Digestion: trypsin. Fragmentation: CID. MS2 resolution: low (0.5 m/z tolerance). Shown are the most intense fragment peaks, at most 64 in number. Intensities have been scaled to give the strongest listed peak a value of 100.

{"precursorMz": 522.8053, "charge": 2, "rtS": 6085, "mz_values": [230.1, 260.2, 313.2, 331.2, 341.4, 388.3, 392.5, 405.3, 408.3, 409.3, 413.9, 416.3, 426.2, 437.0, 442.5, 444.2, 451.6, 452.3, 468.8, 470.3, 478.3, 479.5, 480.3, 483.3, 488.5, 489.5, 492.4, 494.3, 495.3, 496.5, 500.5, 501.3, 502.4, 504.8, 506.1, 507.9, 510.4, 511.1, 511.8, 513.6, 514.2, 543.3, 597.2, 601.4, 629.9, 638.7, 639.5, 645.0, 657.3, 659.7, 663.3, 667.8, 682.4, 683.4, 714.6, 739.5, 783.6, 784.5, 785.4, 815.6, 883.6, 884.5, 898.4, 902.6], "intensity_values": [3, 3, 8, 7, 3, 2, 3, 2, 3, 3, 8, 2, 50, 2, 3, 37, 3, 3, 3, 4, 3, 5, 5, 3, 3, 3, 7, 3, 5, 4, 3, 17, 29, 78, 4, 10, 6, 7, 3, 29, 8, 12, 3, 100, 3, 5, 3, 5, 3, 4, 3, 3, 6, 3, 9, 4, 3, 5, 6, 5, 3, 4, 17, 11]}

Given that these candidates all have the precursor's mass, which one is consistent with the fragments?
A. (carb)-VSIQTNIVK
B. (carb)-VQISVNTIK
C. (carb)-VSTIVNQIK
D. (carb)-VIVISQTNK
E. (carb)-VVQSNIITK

C. A count of matched b and y ions gives 6 for A, 6 for B, 16 for C, 5 for D and 3 for E.

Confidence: 90%
Peak identities: 230.1 (b_2), 260.2 (y_2), 313.2 (b_3-H2O), 331.2 (b_3), 388.3 (y_3), 426.2 (b_4-H2O), 444.2 (b_4), 502.4 (y_4), 513.6 (precursor-H2O 2+), 543.3 (b_5), 601.4 (y_5), 657.3 (b_6), 714.6 (y_6), 785.4 (b_7), 815.6 (y_7), 884.5 (y_8-H2O), 898.4 (b_8), 902.6 (y_8)